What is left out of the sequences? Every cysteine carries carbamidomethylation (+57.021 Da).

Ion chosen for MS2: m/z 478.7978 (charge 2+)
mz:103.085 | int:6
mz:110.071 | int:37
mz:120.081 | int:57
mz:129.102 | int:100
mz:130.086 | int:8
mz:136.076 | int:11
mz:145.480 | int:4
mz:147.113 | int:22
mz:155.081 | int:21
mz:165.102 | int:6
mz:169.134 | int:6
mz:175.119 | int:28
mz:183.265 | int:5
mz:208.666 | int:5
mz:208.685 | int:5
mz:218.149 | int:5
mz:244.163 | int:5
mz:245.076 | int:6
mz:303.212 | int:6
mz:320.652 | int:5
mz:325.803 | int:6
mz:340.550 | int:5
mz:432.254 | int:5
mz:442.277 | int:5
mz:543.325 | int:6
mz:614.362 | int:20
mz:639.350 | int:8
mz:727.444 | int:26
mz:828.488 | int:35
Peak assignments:
175.119 → y1
442.277 → y4
543.325 → y5
614.362 → y6
727.444 → y7
828.488 → y8
Best hit: KTLATPAVR, 99%
Mods: none
Monoisotopic mass: 955.5815 Da
Error: -0.4 ppm
Intensity explained: 26%

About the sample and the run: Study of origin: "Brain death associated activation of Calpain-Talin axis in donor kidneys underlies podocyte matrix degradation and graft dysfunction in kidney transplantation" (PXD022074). The sample derives from Homo sapiens. Protein cleavage by trypsin. Source instrument: Q Exactive HF.